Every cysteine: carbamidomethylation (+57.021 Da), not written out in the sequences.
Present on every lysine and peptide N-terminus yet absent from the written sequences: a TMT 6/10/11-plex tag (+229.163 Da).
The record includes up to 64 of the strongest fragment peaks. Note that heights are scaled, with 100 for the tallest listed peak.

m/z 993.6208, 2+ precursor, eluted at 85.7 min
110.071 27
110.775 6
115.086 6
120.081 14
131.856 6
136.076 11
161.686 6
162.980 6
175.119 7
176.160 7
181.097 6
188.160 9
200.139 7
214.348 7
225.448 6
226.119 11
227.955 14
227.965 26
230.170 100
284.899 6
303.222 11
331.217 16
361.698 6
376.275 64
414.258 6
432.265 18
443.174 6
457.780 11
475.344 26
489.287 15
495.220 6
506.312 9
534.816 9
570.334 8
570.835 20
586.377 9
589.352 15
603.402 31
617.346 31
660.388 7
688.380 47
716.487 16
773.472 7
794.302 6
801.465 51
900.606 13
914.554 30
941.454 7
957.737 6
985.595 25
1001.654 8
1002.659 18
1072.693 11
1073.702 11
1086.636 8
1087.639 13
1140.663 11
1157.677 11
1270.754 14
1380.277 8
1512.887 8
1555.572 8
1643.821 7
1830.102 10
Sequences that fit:
- TTGQALLATALIQVK, confident
Monoisotopic mass: 1985.2291 Da; Precursor error: -1.0 ppm; Cleavages seen: 14 of 14; Species: Drosophila melanogaster; Measured neutral mass: 1985.227 Da
Peak assignments: 376.275 y1, 475.344 y2, 603.402 y3, 716.487 y4, 900.606 y6, 1001.654 y7, 1072.693 y8, 331.217 b1, 432.265 b2, 489.287 b3, 617.346 b4, 688.380 b5, 801.465 b6, 914.554 b7, 985.595 b8, 1086.636 b9, 1157.677 b10, 1270.754 b11, 586.377 y3-NH3, 414.258 b2-H2O, 303.222 a1, 589.352 a4, 660.388 a5, 773.472 a6, 230.170 cleaved tag, 1073.702 y8 isotope

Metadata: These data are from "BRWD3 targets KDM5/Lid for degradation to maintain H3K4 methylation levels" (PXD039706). Derived from Drosophila melanogaster. Sample conditions: material: embryos; time: 18-24 h after egg laying; extract: anti-HA immunoprecipitation; mixed conditions: BRWD3-HA IP and Oregon-R control IP, 3 replicates each. The digesting enzyme was trypsin. Instrument and fragmentation method: Orbitrap Fusion, HCD.